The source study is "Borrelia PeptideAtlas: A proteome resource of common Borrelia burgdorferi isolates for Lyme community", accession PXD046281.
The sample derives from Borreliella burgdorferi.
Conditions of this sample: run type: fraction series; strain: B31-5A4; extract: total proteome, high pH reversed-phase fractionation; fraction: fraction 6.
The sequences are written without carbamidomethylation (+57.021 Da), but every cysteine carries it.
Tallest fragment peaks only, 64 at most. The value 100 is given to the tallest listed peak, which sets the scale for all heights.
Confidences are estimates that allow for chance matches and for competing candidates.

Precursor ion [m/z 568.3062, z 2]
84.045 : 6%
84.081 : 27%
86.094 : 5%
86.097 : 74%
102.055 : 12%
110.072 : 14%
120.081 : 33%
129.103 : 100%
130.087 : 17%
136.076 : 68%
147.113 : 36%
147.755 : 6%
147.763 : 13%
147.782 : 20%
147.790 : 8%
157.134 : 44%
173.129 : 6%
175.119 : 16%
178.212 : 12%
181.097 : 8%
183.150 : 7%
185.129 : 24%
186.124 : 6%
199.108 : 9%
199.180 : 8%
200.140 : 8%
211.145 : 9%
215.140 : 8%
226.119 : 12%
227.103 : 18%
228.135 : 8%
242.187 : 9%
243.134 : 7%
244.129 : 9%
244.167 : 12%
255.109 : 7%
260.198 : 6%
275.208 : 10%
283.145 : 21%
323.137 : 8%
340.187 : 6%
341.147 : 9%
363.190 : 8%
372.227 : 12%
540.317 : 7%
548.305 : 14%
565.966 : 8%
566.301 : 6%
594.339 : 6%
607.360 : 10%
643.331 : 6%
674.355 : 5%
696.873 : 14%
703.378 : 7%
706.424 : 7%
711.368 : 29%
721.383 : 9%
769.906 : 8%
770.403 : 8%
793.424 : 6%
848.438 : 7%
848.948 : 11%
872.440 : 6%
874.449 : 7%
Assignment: no peptide assigned
Measured neutral mass: 1134.598 Da